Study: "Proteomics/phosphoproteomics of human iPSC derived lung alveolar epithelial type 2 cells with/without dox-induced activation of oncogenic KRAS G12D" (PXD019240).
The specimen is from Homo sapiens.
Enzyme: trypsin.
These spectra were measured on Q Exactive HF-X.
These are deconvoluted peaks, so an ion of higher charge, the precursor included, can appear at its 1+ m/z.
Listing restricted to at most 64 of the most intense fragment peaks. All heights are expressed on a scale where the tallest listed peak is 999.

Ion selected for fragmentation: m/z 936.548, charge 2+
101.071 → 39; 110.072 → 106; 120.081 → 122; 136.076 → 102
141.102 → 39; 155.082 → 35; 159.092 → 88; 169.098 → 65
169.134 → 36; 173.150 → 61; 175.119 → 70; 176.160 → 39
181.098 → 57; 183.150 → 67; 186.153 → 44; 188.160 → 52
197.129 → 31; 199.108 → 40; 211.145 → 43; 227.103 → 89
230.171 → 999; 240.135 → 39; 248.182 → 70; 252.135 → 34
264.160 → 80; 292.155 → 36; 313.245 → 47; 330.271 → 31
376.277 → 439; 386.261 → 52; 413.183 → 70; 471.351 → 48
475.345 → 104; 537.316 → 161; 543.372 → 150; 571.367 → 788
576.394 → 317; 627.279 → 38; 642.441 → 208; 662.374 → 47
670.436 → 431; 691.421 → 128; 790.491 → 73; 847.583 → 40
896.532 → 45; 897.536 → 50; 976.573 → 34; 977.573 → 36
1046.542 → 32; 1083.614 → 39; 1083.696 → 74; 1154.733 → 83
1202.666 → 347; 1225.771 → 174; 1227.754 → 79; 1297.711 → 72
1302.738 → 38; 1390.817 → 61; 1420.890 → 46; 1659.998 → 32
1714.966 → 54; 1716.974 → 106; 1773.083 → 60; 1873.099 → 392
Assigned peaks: 376.277 [y1 +K(tmt)], 475.345 [y2 +V], 576.394 [y3 +T], 691.421 [y4 +D], 790.491 [y5 +V], 976.573 [y6 +W], 1202.666 [y8 +PE], 571.367 [b2 +(tmt)-LK(succ)], 670.436 [b3 +V], 896.532 [b5 +PE], 543.372 [a2], 642.441 [a3], 169.134 [int. VP-CO], 197.129 [int. VP], 199.108 [int. PE-CO], 227.103 [int. PE], 413.183 [int. PEW], 627.279 [int. PEWVD], 159.092 [W immonium], 230.171 [tag ion], 897.536 [b5 13C], 977.573 [y6 13C]
Peptide: (tmt)-LK(succ)VPEWVDTVK(tmt) (confidence 90%)
Mods: a TMT 6/10/11-plex tag on the N-terminus, succinylation on K2 and a TMT 6/10/11-plex tag on K11 | Molecular formula: C82[13C]8H144N16[15N]2O24 | Share of listed intensity explained: 60% | Protein: Small ribosomal subunit protein eS19 (RPS19, P39019) | Precursor neutral mass: 1871.081 Da